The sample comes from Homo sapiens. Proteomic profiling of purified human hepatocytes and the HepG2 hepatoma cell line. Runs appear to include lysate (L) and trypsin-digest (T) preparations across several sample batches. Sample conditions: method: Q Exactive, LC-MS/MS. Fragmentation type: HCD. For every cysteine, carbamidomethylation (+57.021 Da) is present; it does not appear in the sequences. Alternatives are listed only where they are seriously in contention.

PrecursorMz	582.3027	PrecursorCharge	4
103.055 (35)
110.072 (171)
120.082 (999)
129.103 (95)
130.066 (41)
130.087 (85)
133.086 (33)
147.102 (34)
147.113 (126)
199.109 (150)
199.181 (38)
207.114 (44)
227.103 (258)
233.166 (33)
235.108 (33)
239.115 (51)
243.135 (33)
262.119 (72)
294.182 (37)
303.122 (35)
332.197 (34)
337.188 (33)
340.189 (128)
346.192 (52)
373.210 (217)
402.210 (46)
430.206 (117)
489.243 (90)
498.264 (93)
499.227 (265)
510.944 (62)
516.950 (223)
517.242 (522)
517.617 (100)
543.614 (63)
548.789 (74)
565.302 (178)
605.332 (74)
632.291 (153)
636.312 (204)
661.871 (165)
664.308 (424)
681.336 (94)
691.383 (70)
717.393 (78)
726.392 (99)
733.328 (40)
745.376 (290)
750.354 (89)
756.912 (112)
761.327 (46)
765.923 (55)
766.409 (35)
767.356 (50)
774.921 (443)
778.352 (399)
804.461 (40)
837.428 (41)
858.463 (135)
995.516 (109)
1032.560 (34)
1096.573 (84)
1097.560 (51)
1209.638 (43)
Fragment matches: 147.113 y1 +K | 373.210 y3 +PE | 632.291 y6 +DGS | 745.376 y7 +L | 858.463 y8 +I | 995.516 y9 +H | 498.264 y9²⁺ | 1096.573 y10 +T | 548.789 y10²⁺ | 605.332 y11²⁺ +L | 661.871 y12²⁺ +L | 726.392 y13²⁺ +E | 774.921 y14²⁺ +P | 516.950 y14³⁺ | 430.206 b4 | 517.242 b5 +S | 664.308 b6 +F | 778.352 b7 +N | 129.103 y1-H2O | 130.087 y1-NH3 | 717.393 y13-H2O²⁺ | 765.923 y14-H2O²⁺ | 766.409 y14-NH3²⁺ | 499.227 b5-H2O | 761.327 b7-NH3 | 402.210 a4 | 489.243 a5 | 636.312 a6 | 750.354 a7 | 199.109 int. PE-CO | 207.114 int. SF-CO | 227.103 int. PE | 235.108 int. SF | 239.115 int. TH | 243.135 int. EL | 262.119 int. FN | 340.189 int. PEL | 691.383 int. PELLTH | 110.072 imm. H | 120.082 imm. F
Putative IDs:
1. RDSASFNPELLTHILDGSPEK | secure, 99%
Mods: none
Molecular formula: C101H160N28O35
Calculated mass: 2325.1601 Da
From protein: Peroxisomal acyl-coenzyme A oxidase 1 (ACOX1, Q15067)
Residues: 9-29
Taxon: Homo sapiens
Precursor neutral mass: 2325.182 Da